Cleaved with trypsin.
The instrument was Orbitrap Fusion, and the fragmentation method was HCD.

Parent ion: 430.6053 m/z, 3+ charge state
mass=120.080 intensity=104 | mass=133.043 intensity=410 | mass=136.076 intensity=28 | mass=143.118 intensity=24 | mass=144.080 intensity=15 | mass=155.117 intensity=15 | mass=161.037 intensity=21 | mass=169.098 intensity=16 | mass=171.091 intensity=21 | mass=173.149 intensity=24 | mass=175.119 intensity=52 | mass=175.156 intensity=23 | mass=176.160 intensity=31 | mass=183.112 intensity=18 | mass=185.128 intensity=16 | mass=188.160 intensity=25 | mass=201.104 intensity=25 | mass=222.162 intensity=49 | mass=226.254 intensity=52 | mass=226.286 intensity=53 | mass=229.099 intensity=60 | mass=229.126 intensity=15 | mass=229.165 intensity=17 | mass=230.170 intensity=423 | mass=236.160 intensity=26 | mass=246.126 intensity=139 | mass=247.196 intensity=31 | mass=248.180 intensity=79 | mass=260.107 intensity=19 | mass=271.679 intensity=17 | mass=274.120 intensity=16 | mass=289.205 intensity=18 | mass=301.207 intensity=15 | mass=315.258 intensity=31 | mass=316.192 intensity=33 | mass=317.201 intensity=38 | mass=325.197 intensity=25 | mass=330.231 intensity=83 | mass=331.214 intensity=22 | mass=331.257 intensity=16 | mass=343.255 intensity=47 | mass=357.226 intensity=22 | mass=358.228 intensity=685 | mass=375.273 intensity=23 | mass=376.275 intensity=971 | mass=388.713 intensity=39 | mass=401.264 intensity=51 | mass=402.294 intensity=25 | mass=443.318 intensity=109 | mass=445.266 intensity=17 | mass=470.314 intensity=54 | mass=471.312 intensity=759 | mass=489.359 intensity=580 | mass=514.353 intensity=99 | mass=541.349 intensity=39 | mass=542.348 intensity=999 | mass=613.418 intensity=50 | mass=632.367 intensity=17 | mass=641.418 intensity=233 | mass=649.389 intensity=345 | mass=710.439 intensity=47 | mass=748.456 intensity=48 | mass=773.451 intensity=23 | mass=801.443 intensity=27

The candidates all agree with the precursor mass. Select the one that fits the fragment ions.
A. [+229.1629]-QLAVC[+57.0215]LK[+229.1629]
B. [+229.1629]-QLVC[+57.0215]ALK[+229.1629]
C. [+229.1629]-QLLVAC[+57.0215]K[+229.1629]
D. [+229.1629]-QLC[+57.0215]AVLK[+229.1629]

(A)

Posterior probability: 99%
Peak labels: 542.348 b3 | 376.275 y1 | 471.312 b2 | 358.228 b1 | 489.359 y2 | 230.170 intact tag | 133.043 C(cam) immonium | 649.389 y3 | 641.418 b4 | 246.126 internal C[+57.0215]L-CO | 443.318 a2 | 514.353 a3 | 330.231 a1 | 613.418 a4 | 748.456 y4 | 801.443 b5 | 325.197 y3++ | 773.451 a5 | 260.107 internal VC[+57.0215] | 632.367 y3-NH3 | 274.120 internal C[+57.0215]L | 185.128 internal LA